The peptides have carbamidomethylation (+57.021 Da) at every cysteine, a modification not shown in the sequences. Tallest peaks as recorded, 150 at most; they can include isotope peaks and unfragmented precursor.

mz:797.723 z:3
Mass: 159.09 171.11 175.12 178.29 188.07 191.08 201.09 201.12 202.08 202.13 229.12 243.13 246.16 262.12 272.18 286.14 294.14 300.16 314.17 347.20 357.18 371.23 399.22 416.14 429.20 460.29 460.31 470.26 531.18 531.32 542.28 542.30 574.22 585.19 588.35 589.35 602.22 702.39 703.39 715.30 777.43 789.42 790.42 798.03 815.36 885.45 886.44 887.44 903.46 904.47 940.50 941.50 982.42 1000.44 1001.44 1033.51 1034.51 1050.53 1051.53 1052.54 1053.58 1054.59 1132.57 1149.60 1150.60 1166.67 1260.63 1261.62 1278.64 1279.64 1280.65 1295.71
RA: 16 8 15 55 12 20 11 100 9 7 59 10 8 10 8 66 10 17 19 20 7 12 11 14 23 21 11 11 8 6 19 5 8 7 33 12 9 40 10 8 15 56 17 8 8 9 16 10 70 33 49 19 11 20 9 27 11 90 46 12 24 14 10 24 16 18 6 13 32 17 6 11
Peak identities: 175.12 y1 +R, 246.16 y2 +A, 347.20 y3 +T, 460.29 y4 +L, 531.32 y5 +A, 588.35 y6 +G, 702.39 y7 +N, 789.42 y8 +S, 903.46 y9 +N, 1050.53 y10 +F, 1149.60 y11 +V, 1278.64 y12 +E, 229.12 b2 +DL, 286.14 b3 +G, 399.22 b4 +I, 470.26 b5 +A, 1000.44 b9, 885.45 y9-18, 886.44 y9-17, 1033.51 y10-17, 1132.57 y11-17, 1260.63 y12-18, 1261.62 y12-17, 982.42 b9-18, 201.12 a2, 371.23 a4, 171.11 int LG, 202.08 int NS, 243.13 int IE, 262.12 int FN, 300.16 int IAD, 357.18 int GIAD, 416.14 int ADND, 531.18 int DNDW, 159.09 immonium W, 202.13 a2+i, 589.35 y6+i, 703.39 y7+i, 790.42 y8+i, 887.44 y9-17+i, 904.47 y9+i, 1001.44 b9+i, 1034.51 y10-17+i, 1051.53 y10+i, 1052.54 y10+2i, 1150.60 y11+i, 1279.64 y12+i, 1280.65 y12+2i
First choice: DLGIADNDWIEVFNSNGALTAR
Est. probability: 99%
Molecular formula: C104H159N29O36; Calculated mass: 2390.1503 Da; Organism: Escherichia coli; Stretches of unproven order: D1-L2, D6-W9

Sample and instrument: Biological source: Escherichia coli. The study develops and validates false-discovery-rate estimation for protein-protein interactions identified by crosslinking mass spectrometry in E. coli. In this dataset, complexes affinity-purified from E. coli K12 strains with endogenously SPA-tagged RpoB, NusG or YacL were crosslinked with the photoactivatable crosslinker sulfo-SDA. Crosslinked peptides were separated by size exclusion and acquired per fraction in duplicate injections to map the binding site of YacL on RNA polymerase. Sample details: run type: fraction series; strain: K12; material: affinity pull-down eluate from cell lysate; genotype: SPA-tagged nusG; treatment: anti-FLAG pull-down, bait NusG; extract: sulfo-SDA crosslinked tryptic peptides, peptide size exclusion fraction; fraction: SEC fraction 08. Digested with trypsin. Note that the instrument was Orbitrap Fusion Lumos.